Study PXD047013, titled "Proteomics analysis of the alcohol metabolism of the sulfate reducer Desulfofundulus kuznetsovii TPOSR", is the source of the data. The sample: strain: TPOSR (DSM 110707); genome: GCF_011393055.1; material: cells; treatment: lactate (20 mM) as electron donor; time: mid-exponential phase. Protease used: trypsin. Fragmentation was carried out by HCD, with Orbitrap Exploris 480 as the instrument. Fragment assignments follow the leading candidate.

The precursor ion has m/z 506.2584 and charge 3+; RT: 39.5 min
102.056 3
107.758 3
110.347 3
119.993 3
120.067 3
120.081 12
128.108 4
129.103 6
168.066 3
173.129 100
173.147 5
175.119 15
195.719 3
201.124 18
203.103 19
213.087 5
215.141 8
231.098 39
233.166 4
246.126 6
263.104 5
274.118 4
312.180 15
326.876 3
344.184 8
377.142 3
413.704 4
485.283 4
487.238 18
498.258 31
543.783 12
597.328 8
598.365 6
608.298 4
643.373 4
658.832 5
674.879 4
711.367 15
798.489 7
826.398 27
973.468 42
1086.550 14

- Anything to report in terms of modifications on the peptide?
  None.

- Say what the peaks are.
  173.129 [a2], 973.468 [y7], 231.098 [TE internal], 498.258 [y3], 826.398 [y6], 203.103 [TE-CO internal], 201.124 [b2], 487.238 [y7++], 312.180 [y2], 711.367 [y5], 175.119 [y1], 1086.550 [y8], 543.783 [y8++], 120.081 [imm. F], 597.328 [y4], 344.184 [LTE internal], 215.141 [LT internal], 263.104 [FD internal], 213.087 [TE-H2O internal], 658.832 [y10++], 608.298 [y9++], 413.704 [y6++], 102.056 [imm. E]

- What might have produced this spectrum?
  SLTEIFDNVWHR - firm

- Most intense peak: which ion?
  mz=173.129; ion=a2; description=the first 2 residues (SL), charge 1+, minus CO

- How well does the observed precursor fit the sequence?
  The error is +4.2 ppm, given a calculated m/z of 506.2563.